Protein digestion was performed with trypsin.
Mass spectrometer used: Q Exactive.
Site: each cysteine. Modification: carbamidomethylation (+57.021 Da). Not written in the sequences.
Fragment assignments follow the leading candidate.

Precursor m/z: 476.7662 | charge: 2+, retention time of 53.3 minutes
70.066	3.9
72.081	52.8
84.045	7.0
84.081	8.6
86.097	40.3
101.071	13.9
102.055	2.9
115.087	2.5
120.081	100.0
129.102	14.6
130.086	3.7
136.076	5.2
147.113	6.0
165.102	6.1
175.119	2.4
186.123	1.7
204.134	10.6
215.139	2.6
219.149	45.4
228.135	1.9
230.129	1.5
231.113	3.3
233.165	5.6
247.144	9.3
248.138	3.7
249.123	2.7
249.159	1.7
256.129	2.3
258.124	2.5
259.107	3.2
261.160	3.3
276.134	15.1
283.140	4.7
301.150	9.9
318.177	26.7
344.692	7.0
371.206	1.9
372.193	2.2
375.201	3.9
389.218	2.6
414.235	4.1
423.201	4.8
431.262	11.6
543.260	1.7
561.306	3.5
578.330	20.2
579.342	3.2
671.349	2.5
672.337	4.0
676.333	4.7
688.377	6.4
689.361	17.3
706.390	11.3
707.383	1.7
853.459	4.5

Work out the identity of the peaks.
72.08  imm V
84.05  imm Q-NH3
84.08  imm K-NH3
86.10  imm L/I
101.07  imm Q
120.08  imm F
129.10  y1-H2O
130.09  y1-NH3
147.11  y1
186.12  y2-H2O
204.13  y2
219.15  a2
228.14  internal IN
233.17  internal FI-CO
247.14  b2
248.14  internal FQ-CO
261.16  internal FI
276.13  internal FQ
301.15  y3-NH3
318.18  y3
375.20  b3
389.22  internal QFI
414.24  y4-NH3
423.20  internal FQF
431.26  y4
561.31  y5-NH3
578.33  y5
689.36  y6-NH3
706.39  y6
853.46  y7

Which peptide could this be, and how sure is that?
- VFQFINGK (99%)

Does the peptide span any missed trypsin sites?
No site was missed.